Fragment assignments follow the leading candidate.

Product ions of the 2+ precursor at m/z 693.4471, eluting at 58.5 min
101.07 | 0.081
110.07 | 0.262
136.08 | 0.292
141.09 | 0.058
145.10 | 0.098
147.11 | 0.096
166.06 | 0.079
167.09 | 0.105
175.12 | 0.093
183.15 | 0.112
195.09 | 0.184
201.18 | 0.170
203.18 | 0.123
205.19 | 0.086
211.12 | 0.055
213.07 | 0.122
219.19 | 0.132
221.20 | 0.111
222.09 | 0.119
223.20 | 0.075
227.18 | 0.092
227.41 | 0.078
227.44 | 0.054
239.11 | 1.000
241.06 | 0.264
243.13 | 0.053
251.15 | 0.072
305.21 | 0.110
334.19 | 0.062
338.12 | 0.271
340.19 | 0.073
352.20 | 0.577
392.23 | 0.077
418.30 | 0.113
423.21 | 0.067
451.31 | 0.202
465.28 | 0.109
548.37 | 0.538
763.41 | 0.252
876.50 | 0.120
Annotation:
- y1, 451.31
- y2, 548.37
- b2, 239.11
- b3, 352.20
- b4, 465.28
- b3-H2O, 334.19
- a2, 211.12
- IL internal, 227.18
- HI internal, 251.15
- immonium H, 110.07
Candidates:
* THILLFLPK[iTRAQ8plex] - high
Mods: an iTRAQ 8-plex tag on K9
Molecular formula: C61[13C]7H112N15[15N]O14
Calculated mass: 1384.8749 Da
Mass error: +3.4 ppm
Cleavages seen: 5 of 8
Measured neutral mass: 1384.880 Da
Order taken from the database: T1-H2, L5-L7

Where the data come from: This one is from Capra hircus. Sample details: strain: Anhui white goat; material: ovary; itraq mix: prepubertal and pubertal ovaries. The enzyme used for digestion was trypsin. The mass spectrometer was Q Exactive HF.